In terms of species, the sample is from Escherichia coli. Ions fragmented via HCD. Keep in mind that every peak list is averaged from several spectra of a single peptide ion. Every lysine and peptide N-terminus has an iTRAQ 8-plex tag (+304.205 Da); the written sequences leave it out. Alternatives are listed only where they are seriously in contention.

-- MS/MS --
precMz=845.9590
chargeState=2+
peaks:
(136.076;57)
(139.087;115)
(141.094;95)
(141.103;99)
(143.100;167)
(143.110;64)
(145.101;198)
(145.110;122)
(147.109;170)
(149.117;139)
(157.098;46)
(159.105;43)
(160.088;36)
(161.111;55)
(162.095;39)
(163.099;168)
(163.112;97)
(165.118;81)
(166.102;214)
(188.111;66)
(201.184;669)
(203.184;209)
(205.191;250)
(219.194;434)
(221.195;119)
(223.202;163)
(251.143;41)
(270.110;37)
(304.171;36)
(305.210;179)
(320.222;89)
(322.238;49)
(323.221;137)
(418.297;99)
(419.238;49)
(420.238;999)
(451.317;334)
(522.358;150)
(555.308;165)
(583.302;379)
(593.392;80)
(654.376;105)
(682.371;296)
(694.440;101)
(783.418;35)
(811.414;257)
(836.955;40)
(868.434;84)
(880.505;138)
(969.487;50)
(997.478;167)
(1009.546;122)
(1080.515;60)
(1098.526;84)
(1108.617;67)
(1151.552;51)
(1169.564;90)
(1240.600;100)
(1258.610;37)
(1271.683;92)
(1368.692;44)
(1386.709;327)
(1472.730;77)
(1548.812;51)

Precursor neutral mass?
Evaluating 2 × (m/z − 1.00728) gives 1689.903 Da.

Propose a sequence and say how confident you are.
DYVEGETAAK
Conf.: 99%

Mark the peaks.
- 451.317: y1
- 522.358: y2
- 593.392: y3
- 694.440: y4
- 880.505: y6
- 1009.546: y7
- 1108.617: y8
- 1271.683: y9
- 420.238: b1
- 583.302: b2
- 682.371: b3
- 811.414: b4
- 868.434: b5
- 997.478: b6
- 1098.526: b7
- 1169.564: b8
- 1240.600: b9
- 1080.515: b7-H2O
- 1151.552: b8-H2O
- 555.308: a2
- 654.376: a3
- 783.418: a4
- 969.487: a6
- 836.955: prec-H2O^2
- 136.076: Imm-Y
- 305.210: whole tag